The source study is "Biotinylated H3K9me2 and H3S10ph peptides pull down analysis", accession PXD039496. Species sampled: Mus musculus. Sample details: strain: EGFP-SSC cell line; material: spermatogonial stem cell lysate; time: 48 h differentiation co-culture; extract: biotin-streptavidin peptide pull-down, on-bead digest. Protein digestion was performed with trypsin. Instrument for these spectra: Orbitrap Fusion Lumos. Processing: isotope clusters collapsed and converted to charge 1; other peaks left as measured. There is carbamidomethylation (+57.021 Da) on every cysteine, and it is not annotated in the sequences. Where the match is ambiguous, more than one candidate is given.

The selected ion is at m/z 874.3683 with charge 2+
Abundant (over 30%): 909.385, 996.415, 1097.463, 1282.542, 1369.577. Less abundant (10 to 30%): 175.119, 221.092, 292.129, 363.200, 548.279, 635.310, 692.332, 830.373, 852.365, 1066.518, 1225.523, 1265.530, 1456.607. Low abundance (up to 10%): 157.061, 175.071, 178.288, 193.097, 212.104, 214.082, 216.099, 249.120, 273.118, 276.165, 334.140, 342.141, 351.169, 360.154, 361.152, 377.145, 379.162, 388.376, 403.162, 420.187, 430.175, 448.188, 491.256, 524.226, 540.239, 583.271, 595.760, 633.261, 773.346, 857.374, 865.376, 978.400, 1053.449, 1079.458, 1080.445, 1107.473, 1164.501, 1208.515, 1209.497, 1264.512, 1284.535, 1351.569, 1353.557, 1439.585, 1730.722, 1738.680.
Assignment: YGASSGQTSGCGSGQSTR
Reliability: secure
Could also be: none close
Modified residues: only the fixed ones
Chemical formula: C66H106N24O30S
Calculated mass: 1746.7227 Da
Precursor error: -0.4 ppm
Intensity explained: 80%
Cleavages seen: 16 of 17
From protein: Hornerin (Hrnr, Q8VHD8)
Species: Mus musculus
Order not shown by the fragments: Y1-G2
What each peak is: 175.119 y1, 276.165 y2, 363.200 y3, 491.256 y4, 548.279 y5, 635.310 y6, 692.332 y7, 852.365 y8, 909.385 y9, 996.415 y10, 1097.463 y11, 1225.523 y12, 1282.542 y13, 1369.577 y14, 1456.607 y15, 221.092 b2, 292.129 b3, 379.162 b4, 978.400 y10-H2O, 1079.458 y11-H2O, 1080.445 y11-NH3, 1351.569 y14-H2O, 1439.585 y15-NH3, 361.152 b4-H2O, 633.261 b7-H2O, 193.097 a2, 351.169 a4, 157.061 internal SS-H2O, 175.071 internal SS, 216.099 internal QS, 273.118 internal SGQ, 360.154 internal SSGQ